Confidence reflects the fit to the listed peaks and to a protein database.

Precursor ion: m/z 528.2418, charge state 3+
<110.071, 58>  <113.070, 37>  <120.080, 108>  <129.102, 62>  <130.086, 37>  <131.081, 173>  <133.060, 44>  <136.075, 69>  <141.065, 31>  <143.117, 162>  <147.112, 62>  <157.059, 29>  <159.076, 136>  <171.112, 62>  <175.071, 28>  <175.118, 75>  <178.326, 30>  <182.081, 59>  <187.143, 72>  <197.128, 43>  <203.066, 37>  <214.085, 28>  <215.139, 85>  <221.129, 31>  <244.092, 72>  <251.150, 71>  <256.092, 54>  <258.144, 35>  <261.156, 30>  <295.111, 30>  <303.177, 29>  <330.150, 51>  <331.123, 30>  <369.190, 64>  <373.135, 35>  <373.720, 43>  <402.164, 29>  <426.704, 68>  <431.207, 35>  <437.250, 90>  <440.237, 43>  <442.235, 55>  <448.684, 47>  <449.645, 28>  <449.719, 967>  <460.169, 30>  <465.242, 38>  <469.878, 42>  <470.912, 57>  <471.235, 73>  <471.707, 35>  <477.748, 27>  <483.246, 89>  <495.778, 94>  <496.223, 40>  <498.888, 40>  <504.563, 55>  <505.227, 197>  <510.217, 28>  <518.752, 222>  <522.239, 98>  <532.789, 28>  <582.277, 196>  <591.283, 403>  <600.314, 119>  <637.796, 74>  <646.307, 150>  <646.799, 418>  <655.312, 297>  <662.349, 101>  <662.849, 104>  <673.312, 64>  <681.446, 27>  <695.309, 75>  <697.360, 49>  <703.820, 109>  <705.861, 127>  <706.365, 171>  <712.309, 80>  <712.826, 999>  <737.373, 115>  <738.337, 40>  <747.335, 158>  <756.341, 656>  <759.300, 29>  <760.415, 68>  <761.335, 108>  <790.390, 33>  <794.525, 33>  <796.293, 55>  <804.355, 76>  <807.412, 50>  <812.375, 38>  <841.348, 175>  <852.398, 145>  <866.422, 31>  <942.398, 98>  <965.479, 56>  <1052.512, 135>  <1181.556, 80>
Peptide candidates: {"ASDQESLDHYYVR": 0.99}
Calculated monoisotopic mass: 1581.7059 Da | Error: -1.5 ppm | Bond coverage: 11 of 12 | From protein: Restriction of telomere capping protein 4 (AAT19DRAFT_8738, A0A2T0AI73) | Protein positions: 260-272 | Species: Rhodotorula toruloides | Neutral mass: 1581.704 Da | Order taken from the database: Y11-V12
Annotated peaks:
110.071 → imm(H)
131.081 → a2
136.075 → imm(Y)
141.065 → b2-H2O
159.076 → b2
175.071 → internal-SD-CO
175.118 → y1
203.066 → internal-SD
244.092 → internal-DQ
256.092 → b3-H2O
331.123 → internal-SDQ
369.190 → y5++
373.135 → internal-DQE
402.164 → b4
426.704 → y6++
437.250 → y3
460.169 → internal-SDQE
483.246 → y7++
504.563 → y12+++
522.239 → parent-H2O+++
582.277 → y9-H2O++
591.283 → y9++
600.314 → y4
646.307 → y10-H2O++
646.799 → y10-NH3++
655.312 → y10++
703.820 → y11-H2O++
712.826 → y11++
737.373 → y5
747.335 → y12-H2O++
756.341 → y12++
852.398 → y6
965.479 → y7
1052.512 → y8
1181.556 → y9

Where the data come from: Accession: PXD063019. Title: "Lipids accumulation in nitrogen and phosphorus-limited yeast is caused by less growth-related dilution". The study covers Yarrowia lipolytica and Rhodotorula toruloides. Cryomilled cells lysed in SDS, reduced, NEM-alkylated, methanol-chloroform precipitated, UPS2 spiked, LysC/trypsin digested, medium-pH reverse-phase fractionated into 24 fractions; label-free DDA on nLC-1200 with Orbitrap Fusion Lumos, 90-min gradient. Experimental condition: strain: IFO0880; material: cells; method: label-free data-dependent acquisition, Orbitrap Fusion Lumos. The sample was digested using trypsin. Acquired with HCD fragmentation.